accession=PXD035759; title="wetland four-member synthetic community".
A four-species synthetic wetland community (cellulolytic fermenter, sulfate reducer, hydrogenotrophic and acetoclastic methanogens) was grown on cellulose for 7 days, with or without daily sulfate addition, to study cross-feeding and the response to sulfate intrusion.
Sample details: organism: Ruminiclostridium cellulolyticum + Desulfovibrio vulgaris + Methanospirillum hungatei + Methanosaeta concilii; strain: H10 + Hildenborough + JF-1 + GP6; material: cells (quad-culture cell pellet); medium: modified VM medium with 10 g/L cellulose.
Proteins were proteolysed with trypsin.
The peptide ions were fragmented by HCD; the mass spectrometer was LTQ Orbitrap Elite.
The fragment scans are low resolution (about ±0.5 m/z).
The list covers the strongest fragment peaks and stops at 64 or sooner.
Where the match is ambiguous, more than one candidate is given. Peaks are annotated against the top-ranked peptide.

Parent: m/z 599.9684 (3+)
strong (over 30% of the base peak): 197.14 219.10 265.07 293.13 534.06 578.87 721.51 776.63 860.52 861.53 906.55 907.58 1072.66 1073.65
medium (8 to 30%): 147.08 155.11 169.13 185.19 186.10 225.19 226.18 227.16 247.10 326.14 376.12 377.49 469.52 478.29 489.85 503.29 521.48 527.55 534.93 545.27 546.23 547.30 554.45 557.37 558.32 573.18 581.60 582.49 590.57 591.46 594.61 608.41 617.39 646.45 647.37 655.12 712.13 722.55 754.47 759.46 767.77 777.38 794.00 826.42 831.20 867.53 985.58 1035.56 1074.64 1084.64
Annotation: y4 at 503.29; y5 at 617.39; y6 at 754.47; y7 at 867.53; y9^2 at 534.06; y11^2 at 655.12; y12^2 at 712.13; y13^2 at 776.63; y14^2 at 826.42; b2 at 247.10; b3 at 376.12; b10^2 at 591.46; a2 at 219.10
ID: M[Oxidation]VENIEAQLHNSLQR, probability 0.99
PTMs: oxidation on M1 | Formula: C74H124N24O26S | Matched intensity: 21% | Cleavages seen: 9 of 14 | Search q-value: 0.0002 | Protein match: Transcriptional repressor NrdR (nrdR, B8I3X2) | Location: 87-101 | Species: Ruminiclostridium cellulolyticum | Order not shown by the fragments: I5-E6, A7-Q8, S12-R15